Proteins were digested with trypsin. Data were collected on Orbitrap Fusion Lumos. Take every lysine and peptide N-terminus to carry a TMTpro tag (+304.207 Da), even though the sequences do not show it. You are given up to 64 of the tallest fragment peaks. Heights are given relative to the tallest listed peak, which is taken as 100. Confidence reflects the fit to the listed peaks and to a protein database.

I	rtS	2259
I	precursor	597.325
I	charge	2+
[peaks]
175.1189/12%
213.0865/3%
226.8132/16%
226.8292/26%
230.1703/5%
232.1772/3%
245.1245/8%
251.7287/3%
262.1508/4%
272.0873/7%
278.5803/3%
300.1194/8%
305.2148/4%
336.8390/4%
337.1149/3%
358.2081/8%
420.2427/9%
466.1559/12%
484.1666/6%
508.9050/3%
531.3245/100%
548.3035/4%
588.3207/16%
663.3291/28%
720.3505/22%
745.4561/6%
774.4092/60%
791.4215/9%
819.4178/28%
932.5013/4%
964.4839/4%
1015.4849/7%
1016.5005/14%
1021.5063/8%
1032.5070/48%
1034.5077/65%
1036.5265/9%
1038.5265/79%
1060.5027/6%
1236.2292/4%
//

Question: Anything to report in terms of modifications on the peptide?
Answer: No.

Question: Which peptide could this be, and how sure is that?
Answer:
1) DGADGVISR: 0.99

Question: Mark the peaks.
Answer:
175.1189 → y1+
245.1245 → y2-NH3+
262.1508 → y2+
305.2148 → intact tag
358.2081 → y3-NH3+
420.2427 → b1+
531.3245 → y5+
548.3035 → b3+
588.3207 → precursor-H2O++
663.3291 → b4+
720.3505 → b5+
774.4092 → y8+
791.4215 → a6+
819.4178 → b6+
932.5013 → b7+

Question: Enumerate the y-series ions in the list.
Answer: y1, y2, y5 and y8.

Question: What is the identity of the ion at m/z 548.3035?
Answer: The peak at m/z 548.3035 is the ion b3+, which here means the first 3 residues (DGA), charge 1+.